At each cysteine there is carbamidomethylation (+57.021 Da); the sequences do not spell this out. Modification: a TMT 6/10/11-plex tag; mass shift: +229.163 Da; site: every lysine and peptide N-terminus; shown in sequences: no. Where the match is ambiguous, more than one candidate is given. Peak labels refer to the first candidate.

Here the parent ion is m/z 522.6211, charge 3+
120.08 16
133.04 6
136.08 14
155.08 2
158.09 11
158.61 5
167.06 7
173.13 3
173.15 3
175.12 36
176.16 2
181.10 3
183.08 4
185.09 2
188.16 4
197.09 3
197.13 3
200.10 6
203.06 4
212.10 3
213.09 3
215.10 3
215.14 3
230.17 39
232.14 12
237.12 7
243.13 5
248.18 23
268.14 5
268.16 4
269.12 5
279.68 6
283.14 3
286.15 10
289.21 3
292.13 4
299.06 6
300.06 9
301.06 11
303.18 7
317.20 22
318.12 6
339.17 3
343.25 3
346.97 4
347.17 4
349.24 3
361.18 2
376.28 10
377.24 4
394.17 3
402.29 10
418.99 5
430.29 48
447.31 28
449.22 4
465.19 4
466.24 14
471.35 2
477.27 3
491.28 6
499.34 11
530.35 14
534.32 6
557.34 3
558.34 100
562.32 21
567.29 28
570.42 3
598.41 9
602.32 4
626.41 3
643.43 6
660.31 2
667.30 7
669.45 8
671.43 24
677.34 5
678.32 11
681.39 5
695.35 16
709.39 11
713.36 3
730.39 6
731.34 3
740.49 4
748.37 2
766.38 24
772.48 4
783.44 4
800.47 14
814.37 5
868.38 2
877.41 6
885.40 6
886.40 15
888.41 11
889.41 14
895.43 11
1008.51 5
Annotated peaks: 175.12 = y1+ +R, 303.18 = y2+ +Q, 466.24 = y3+ +Y, 567.29 = y4+ +T, 695.35 = y5+ +Q, 766.38 = y6+ +A, 895.43 = y7+ +E, 1008.51 = y8+ +L, 317.20 = b1+ +S, 430.29 = b2+ +L, 558.34 = b3+ +Q, 671.43 = b4+ +L, 800.47 = b5+ +E, 158.09 = y1-NH3+, 286.15 = y2-NH3+, 449.22 = y3-NH3+, 677.34 = y5-H2O+, 678.32 = y5-NH3+, 339.17 = y5-H2O++, 748.37 = y6-H2O+, 877.41 = y7-H2O+, 783.44 = b5-NH3+, 289.21 = a1+, 402.29 = a2+, 530.35 = a3+, 643.43 = a4+, 772.48 = a5+, 200.10 = internal AQ, 215.14 = internal LE-CO, 243.13 = internal LE, 292.13 = internal YQ, 136.08 = Y immonium, 230.17 = intact tag
Leading candidate: SLQLEAQTYQR, secure
PTMs: only the fixed ones | Chemical formula: C65[13C]4H113N18[15N]O22 | Theoretical neutral mass: 1564.8412 Da | Intensity explained: 55% | Cleavages seen: 10 of 10 | Protein match: E3 ubiquitin-protein ligase ARIH2 (ARIH2, O95376) | Species: Homo sapiens | Observed mass: 1564.841 Da | Stretches of unproven order: none
Another precursor seems to contribute: FGGAFCR (2+), giving 491.28 = b3+, 562.32 = b4+, 667.30 = y6+, 709.39 = b5+

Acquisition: Material from Homo sapiens was analysed. Experimental condition: material: lung tissue; clinical group: never-smoker lung adenocarcinoma without EGFR or ALK alteration; extract: tryptic peptides, high-pH reversed-phase fraction, global proteome; fraction: 16. Digested with trypsin. Acquisition details: instrument Q Exactive, fragmentation HCD.